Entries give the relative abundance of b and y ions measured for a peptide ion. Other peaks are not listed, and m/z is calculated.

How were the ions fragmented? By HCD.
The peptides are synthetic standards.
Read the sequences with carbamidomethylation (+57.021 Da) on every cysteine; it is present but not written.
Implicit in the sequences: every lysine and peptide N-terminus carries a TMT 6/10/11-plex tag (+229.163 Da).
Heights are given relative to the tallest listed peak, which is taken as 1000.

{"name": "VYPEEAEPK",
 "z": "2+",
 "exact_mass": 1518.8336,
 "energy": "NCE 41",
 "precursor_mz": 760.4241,
 "data": [[473.328, 1000, "y2"], [329.239, 900, "b1"], [492.302, 330, "b2"], [376.276, 170, "y1"], [847.440, 80, "b5"], [1028.546, 70, "y7"], [673.408, 60, "y4"], [602.371, 50, "y3"], [718.397, 50, "b4"], [802.451, 40, "y5"], [918.477, 40, "b6"], [1047.520, 40, "b7"], [931.493, 20, "y6"], [1191.609, 20, "y8"], [589.355, 10, "b3"]]}

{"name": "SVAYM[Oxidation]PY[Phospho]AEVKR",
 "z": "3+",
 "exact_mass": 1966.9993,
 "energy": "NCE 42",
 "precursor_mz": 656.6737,
 "data": [[487.308, 1000, "b3"], [650.371, 750, "b4"], [416.271, 580, "b2"], [175.119, 540, "y1"], [317.202, 470, "b1"], [586.307, 470, "y7 2+"], [316.226, 300, "y3 2+"], [1171.607, 150, "y7"], [266.692, 140, "y2 2+"], [797.406, 80, "b5"], [380.748, 60, "y4 2+"], [532.377, 60, "y2"], [631.445, 60, "y3"], [831.525, 60, "y5"], [760.488, 30, "y4"]]}

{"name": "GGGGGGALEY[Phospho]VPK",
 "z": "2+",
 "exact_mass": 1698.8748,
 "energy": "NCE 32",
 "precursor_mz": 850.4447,
 "data": [[473.328, 1000, "y2"], [1227.561, 260, "b11"], [643.336, 200, "b7"], [885.463, 190, "b9"], [1128.492, 180, "b10"], [756.420, 140, "b8"], [815.427, 100, "y4"], [376.276, 90, "y1"], [572.397, 90, "y3"], [572.299, 70, "b6"], [458.256, 60, "b4"], [515.278, 60, "b5"], [287.192, 50, "b1"], [344.213, 50, "b2"], [401.235, 50, "b3"], [1057.553, 50, "y6"], [944.469, 30, "y5"], [1185.612, 20, "y8"], [1242.633, 10, "y9"], [1299.655, 10, "y10"], [1356.676, 10, "y11"], [1413.698, 10, "y12"]]}

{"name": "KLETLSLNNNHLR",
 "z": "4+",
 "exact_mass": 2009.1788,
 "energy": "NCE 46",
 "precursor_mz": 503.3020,
 "data": [[415.281, 1000, "b3 2+"], [465.805, 870, "b4 2+"], [175.119, 460, "y1"], [522.347, 350, "b5 2+"], [288.203, 330, "y2"], [565.863, 330, "b6 2+"], [350.760, 180, "b2 2+"], [425.262, 180, "y3"], [539.305, 140, "y4"], [294.218, 120, "b1 2+"], [653.348, 120, "y5"], [767.391, 120, "y6"], [213.135, 80, "y3 2+"], [930.602, 70, "b4"], [587.428, 60, "b1"], [829.555, 60, "b3"], [679.426, 30, "b8 2+"], [270.156, 20, "y4 2+"], [591.323, 20, "y10 2+"], [700.512, 20, "b2"], [880.475, 20, "y7"], [967.507, 20, "y8"], [1130.719, 20, "b6"], [1043.687, 10, "b5"]]}

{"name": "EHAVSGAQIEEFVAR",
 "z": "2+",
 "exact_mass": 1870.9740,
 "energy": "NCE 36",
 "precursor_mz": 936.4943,
 "data": [[359.213, 1000, "b1"], [567.309, 830, "b3"], [496.272, 790, "b2"], [175.119, 490, "y1"], [505.267, 400, "b8 2+"], [666.377, 400, "b4"], [492.293, 350, "y4"], [1206.611, 270, "y11"], [621.336, 250, "y5"], [881.468, 140, "b7"], [1305.680, 140, "y12"], [1376.717, 140, "y13"], [626.330, 130, "b10 2+"], [690.852, 120, "b11 2+"], [1009.526, 120, "b8"], [1119.579, 120, "y10"], [246.156, 110, "y2"], [561.809, 110, "b9 2+"], [753.409, 110, "b5"], [441.238, 100, "b7 2+"], [345.224, 70, "y3"], [750.378, 70, "y6"], [810.431, 70, "b6"], [863.462, 70, "y7"], [991.521, 50, "y8"], [1513.776, 50, "y14"], [757.392, 40, "y14 2+"], [764.386, 40, "b12 2+"], [1062.558, 40, "y9"], [1122.610, 40, "b9"], [1251.653, 30, "b10"], [1380.696, 20, "b11"]]}

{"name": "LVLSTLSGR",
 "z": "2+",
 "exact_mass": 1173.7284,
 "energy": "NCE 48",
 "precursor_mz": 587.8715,
 "data": [[343.254, 1000, "b1"], [175.119, 670, "y1"], [442.323, 630, "b2"], [555.407, 250, "b3"], [642.439, 210, "b4"], [232.140, 170, "y2"], [319.172, 150, "y3"], [432.257, 90, "y4"], [733.420, 80, "y7"], [743.486, 80, "b5"], [832.489, 80, "y8"], [620.336, 70, "y6"], [533.304, 60, "y5"], [267.156, 10, "y5 2+"]]}

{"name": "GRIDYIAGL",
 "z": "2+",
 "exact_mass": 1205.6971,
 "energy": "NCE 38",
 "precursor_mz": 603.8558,
 "data": [[336.206, 1000, "b4 2+"], [417.737, 240, "b5 2+"], [474.279, 180, "b6 2+"], [509.798, 170, "b7 2+"], [189.123, 160, "y2"], [132.102, 100, "y1"], [538.309, 80, "b8 2+"], [671.404, 70, "b4"], [834.467, 50, "b5"], [260.160, 40, "y3"], [947.551, 30, "b6"], [443.293, 10, "b2"], [1018.588, 10, "b7"], [1075.610, 10, "b8"]]}

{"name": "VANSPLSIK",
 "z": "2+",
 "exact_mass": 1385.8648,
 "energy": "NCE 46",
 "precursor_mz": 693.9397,
 "data": [[329.239, 1000, "b1"], [376.276, 710, "y1"], [514.319, 700, "b3"], [400.276, 610, "b2"], [601.351, 380, "b4"], [576.392, 350, "y3"], [489.360, 220, "y2"], [786.529, 170, "y5"], [811.488, 90, "b6"], [689.476, 60, "y4"], [898.520, 60, "b7"], [873.561, 50, "y6"], [698.403, 30, "b5"], [987.604, 20, "y7"], [1058.641, 20, "y8"]]}

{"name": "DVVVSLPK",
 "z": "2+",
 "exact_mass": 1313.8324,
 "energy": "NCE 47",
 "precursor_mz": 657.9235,
 "data": [[345.197, 1000, "b1"], [473.328, 830, "y2"], [444.266, 710, "b2"], [543.334, 570, "b3"], [642.402, 280, "b4"], [729.434, 220, "b5"], [376.276, 170, "y1"], [673.445, 80, "y4"], [586.413, 60, "y3"], [772.513, 40, "y5"]]}

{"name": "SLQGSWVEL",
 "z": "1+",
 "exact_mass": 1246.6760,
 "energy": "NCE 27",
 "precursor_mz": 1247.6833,
 "data": [[987.546, 1000, "b7"], [1116.589, 780, "b8"], [888.478, 710, "b6"], [558.345, 490, "b3"], [702.398, 490, "b5"], [615.366, 220, "b4"], [430.286, 190, "b2"], [317.202, 90, "b1"], [931.488, 40, "y8"], [818.404, 30, "y7"]]}

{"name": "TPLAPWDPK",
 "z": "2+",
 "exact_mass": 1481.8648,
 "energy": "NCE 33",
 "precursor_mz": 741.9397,
 "data": [[473.328, 1000, "y2"], [331.218, 350, "b1"], [612.392, 130, "b4"], [1010.551, 120, "b7"], [541.355, 60, "b3"], [871.488, 60, "y5"], [436.247, 40, "y5 2+"], [376.276, 30, "y1"], [1152.661, 30, "y8"], [471.766, 20, "y6 2+"], [576.834, 20, "y8 2+"], [588.355, 20, "y3"], [942.525, 10, "y6"]]}